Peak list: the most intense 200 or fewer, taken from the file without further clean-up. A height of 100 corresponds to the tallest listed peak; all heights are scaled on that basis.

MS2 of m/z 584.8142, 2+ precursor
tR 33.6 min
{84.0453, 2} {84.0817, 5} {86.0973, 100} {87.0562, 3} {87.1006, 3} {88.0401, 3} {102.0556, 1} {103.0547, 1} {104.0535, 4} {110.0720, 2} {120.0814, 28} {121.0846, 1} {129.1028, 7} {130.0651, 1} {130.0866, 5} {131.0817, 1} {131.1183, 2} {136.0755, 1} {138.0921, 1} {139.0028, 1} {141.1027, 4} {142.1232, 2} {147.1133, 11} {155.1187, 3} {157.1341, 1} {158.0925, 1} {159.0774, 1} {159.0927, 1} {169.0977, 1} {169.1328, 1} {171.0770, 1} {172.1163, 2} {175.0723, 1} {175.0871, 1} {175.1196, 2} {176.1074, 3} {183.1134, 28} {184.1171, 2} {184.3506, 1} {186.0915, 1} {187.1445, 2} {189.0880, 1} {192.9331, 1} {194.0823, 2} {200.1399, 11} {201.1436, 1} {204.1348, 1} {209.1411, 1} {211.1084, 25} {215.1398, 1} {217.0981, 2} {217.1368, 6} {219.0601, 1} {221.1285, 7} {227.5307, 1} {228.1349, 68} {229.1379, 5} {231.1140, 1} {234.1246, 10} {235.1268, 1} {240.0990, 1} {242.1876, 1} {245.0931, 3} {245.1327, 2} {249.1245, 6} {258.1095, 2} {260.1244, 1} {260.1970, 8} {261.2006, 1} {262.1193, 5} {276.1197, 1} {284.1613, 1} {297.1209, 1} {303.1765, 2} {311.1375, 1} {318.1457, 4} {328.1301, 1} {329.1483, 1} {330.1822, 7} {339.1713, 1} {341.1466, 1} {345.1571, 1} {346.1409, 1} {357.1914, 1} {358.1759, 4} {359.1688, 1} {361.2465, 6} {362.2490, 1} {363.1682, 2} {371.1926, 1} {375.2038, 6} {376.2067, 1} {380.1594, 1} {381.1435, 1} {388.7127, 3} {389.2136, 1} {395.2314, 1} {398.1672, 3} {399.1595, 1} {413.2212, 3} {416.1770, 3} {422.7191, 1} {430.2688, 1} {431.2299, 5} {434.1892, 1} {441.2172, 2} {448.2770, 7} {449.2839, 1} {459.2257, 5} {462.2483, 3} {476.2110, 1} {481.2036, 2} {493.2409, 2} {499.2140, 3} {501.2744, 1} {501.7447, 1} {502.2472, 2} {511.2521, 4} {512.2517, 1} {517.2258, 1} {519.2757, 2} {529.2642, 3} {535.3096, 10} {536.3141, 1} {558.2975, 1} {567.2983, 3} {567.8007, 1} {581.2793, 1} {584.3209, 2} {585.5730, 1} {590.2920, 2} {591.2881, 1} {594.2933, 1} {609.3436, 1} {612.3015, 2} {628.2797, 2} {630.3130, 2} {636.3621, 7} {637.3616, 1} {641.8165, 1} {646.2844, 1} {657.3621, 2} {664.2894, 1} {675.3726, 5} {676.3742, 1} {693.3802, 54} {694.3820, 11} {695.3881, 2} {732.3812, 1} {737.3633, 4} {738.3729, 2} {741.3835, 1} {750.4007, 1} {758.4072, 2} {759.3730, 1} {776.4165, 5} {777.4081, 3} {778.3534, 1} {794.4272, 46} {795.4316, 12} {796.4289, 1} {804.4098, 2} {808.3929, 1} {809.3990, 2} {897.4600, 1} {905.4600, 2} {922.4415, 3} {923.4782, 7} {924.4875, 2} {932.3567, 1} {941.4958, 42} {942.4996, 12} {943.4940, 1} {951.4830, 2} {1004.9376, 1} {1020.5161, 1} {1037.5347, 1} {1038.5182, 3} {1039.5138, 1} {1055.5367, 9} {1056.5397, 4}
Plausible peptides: {"LNFTGTSSTLK": 0.99}
Mods: none
Elemental formula: C51H85N13O18
Monoisotopic mass: 1167.6136 Da
Share of listed intensity explained: 74%
Protein: CS domain-containing protein (FUG_LOCUS296754, A0A2H3H1J7)
Precursor neutral mass: 1167.614 Da
Identified fragments: imm(K-17) 84.0817 | imm(L/I) 86.0973 | imm(N) 87.0562 | imm(L/I) isotope 87.1006 | imm(F) 120.0814 | imm(F) isotope 121.0846 | y1-18 129.1028 | y1-17 130.0866 | int TG-28 131.0817 | y1 147.1133 | int TG 159.0774 | int TS-18 171.0770 | int SS 175.0723 | int TL-28 187.1445 | int TS 189.0880 | a2 200.1399 | a2 isotope 201.1436 | b2-17 211.1084 | int TL 215.1398 | int FT-28 221.1285 | b2 228.1349 | b2 isotope 229.1379 | int FT-18 231.1140 | int NF-28 234.1246 | int NF-28 isotope 235.1268 | y2-18 242.1876 | int FT 249.1245 | int TSS-18 258.1095 | int TGT 260.1244 | y2 260.1970 | y2 isotope 261.2006 | int NF 262.1193 | int TSS 276.1197 | int NFT-18 345.1571 | b3-18 357.1914 | b3-17 358.1759 | y3 361.2465 | y3 isotope 362.2490 | int NFT 363.1682 | b3 375.2038 | b3 isotope 376.2067 | y8-18^2+ 388.7127 | y8-18^2+ isotope 389.2136 | y4-18 430.2688 | y4 448.2770 | y4 isotope 449.2839 | b4-17 459.2257 | y9-18^2+ 462.2483 | y5 535.3096 | y5 isotope 536.3141 | y6 636.3621 | y6 isotope 637.3616 | y7-18 675.3726 | y7-18 isotope 676.3742 | y7 693.3802 | y7 isotope 694.3820 | y7 2nd isotope 695.3881 | y8-18 776.4165 | y8-17 777.4081 | y8 794.4272 | y8 isotope 795.4316 | y8 2nd isotope 796.4289 | b8 808.3929 | y9-18 923.4782 | y9-18 isotope 924.4875 | y9 941.4958 | y9 isotope 942.4996 | y10-18 1037.5347 | y10-17 1038.5182 | y10-17 isotope 1039.5138 | y10 1055.5367 | y10 isotope 1056.5397

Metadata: Species of origin: Fusarium graminearum. Sample conditions: extract: stress granule-enriched fraction. Digest: trypsin. These spectra were measured on Q Exactive.